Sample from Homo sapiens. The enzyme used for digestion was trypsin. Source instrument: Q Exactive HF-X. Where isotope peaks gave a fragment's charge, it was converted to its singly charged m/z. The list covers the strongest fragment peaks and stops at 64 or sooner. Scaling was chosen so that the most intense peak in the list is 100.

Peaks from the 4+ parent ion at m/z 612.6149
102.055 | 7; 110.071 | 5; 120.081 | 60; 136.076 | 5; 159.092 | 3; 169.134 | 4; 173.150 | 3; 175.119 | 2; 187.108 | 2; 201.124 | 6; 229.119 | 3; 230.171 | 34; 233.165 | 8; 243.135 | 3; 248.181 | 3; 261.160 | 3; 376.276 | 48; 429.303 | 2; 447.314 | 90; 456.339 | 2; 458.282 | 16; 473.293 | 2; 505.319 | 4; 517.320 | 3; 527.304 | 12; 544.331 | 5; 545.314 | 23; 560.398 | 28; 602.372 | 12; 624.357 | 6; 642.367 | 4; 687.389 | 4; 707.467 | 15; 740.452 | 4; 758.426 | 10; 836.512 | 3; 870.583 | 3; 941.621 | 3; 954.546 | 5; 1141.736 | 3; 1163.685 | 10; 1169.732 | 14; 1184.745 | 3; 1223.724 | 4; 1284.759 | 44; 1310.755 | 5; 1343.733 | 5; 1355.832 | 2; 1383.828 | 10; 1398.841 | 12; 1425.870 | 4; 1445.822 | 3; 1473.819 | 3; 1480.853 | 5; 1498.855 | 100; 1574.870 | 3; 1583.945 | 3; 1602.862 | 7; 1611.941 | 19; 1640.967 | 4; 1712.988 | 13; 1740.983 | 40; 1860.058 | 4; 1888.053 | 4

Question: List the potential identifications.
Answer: (tmt)-K(succ)SPVAK(tmt)DVDLEFLAK(tmt)
Probability correct: 90%

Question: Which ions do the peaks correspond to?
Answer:
102.055 → imm. E
120.081 → imm. F
201.124 → internal DL-CO
229.119 → internal DL
230.171 → cleaved tag
233.165 → internal FL-CO
243.135 → internal LE
261.160 → internal FL
376.276 → y1
429.303 → y2-H2O
447.314 → y2
458.282 → b1
473.293 → internal K(tmt)D
517.320 → a2
527.304 → b2-H2O
544.331 → internal AK(tmt)D
545.314 → b2
560.398 → y3
624.357 → b3-H2O
642.367 → b3
687.389 → internal K(tmt)DVD
707.467 → y4
740.452 → internal PVAK(tmt)D
836.512 → y5
1141.736 → a6
1163.685 → y8
1169.732 → b6
1284.759 → b7
1355.832 → a8
1383.828 → b8
1480.853 → b9-H2O
1498.855 → b9
1583.945 → a10
1611.941 → b10
1712.988 → a11
1740.983 → b11
1860.058 → a12
1888.053 → b12

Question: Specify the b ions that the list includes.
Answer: b1, b2, b3, b6, b7, b8, b9, b10, b11 and b12.